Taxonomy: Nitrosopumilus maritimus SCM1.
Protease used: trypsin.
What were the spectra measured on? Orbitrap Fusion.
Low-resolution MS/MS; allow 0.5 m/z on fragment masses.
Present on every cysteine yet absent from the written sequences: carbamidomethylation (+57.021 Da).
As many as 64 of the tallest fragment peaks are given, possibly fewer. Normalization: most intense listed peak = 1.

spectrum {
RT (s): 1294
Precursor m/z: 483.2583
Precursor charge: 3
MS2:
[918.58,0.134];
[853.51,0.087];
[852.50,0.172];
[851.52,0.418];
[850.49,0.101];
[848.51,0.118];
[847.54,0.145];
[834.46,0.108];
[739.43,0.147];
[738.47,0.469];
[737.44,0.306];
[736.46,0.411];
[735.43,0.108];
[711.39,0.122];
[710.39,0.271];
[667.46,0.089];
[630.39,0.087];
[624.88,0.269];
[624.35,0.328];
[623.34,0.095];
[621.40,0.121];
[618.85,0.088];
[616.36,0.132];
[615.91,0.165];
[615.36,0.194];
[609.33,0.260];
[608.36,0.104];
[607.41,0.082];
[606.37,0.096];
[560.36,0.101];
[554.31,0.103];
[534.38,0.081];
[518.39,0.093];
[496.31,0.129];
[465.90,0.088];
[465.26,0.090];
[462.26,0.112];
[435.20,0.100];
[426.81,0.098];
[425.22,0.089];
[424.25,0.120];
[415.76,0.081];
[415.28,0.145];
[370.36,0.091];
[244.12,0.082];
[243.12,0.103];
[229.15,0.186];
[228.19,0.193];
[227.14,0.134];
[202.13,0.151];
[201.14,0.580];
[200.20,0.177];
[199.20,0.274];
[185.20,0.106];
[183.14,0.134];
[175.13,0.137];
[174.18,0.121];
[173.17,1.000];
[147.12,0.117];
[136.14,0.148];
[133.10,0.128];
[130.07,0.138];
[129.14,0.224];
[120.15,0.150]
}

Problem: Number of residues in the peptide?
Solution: It has 13 residues.

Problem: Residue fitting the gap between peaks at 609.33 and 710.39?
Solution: The spacing comes out at 101.06. That corresponds to threonine (T), residue mass 101.05.

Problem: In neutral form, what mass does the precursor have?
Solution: That works out to 1446.753 Da: (m/z − 1.00728) × 3.

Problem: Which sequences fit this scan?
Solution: TVESLAHTISYAR (confident)

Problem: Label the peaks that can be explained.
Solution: 136.14 = imm Y, 173.17 = a2, 175.13 = y1, 183.14 = b2-H2O, 201.14 = b2, 228.19 = y2-H2O, 424.25 = y7^2, 496.31 = y4, 609.33 = y5, 624.35 = y11^2, 710.39 = y6, 711.39 = y6 iso1, 738.47 = b7, 739.43 = b7 iso1, 847.54 = y7, 918.58 = y8

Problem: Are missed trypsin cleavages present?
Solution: Count: 0.

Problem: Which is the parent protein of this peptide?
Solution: A-type ATP synthase subunit I (Nmar_1693, A9A2R2), residues 597 to 609.

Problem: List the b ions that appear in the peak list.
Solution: b2 and b7.